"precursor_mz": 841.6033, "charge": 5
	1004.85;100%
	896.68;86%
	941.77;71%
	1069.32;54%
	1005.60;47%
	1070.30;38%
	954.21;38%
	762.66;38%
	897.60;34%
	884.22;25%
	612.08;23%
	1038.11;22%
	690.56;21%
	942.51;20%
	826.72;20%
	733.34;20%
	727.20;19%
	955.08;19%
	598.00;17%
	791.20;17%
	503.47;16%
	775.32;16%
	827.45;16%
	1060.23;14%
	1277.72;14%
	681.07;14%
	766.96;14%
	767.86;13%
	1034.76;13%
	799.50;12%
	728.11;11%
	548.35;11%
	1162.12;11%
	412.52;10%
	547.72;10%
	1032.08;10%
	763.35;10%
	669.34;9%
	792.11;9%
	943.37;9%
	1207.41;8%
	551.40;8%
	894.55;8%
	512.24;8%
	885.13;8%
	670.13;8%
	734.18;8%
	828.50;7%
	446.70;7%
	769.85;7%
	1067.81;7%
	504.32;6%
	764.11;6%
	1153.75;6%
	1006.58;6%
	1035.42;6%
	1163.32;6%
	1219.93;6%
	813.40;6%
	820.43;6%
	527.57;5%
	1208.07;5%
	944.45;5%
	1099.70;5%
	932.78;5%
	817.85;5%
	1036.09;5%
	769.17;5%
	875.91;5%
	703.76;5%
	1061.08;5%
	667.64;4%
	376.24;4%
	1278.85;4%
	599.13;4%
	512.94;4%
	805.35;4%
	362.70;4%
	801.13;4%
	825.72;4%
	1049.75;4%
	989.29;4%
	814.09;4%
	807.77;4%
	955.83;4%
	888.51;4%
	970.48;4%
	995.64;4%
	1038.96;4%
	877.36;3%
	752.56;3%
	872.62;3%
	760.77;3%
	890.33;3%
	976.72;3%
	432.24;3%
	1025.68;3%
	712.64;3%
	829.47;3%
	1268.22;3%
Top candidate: (+229.16)-ASAGHAVSIAQDDAGADDWETDPDFVNDVSEK(+229.16)EQR
ID confidence: secure, 99%
Modified residues: a TMT 6/10/11-plex tag on the N-terminus and a TMT 6/10/11-plex tag on K32 | Elemental formula: C172[13C]8H273N47[15N]2O67 | Error: +3.1 ppm | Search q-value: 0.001 | Source protein: Src substrate cortactin (CTTN, Q14247) | Precursor neutral mass: 4202.980 Da | Residues the ladder does not order: A1-V7, S8-A10, P23-V29, S30-K32, E33-R35
Assigned peaks:
412.52  b7++
432.24  y3
503.47  y6++ or b9-H2O++
547.72  b10++
612.08  b11++
669.34  b12++
727.20  b13++
762.66  b14++
775.32  y17+++
791.20  b15++
826.72  b16++
884.22  b17++
896.68  y13++
941.77  b18++
954.21  y14++
1004.85  y15++
1005.60  y6
1006.58  y6 13C
1034.76  b19++
1069.32  y16++
1162.12  y17++
1207.41  b22++

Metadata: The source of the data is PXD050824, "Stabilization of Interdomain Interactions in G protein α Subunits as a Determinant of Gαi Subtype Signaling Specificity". The origin of the sample is Homo sapiens. enzyme=trypsin. The spectra come from Orbitrap Fusion, and fragmentation was by CID. Fragment tolerance: 0.5 m/z.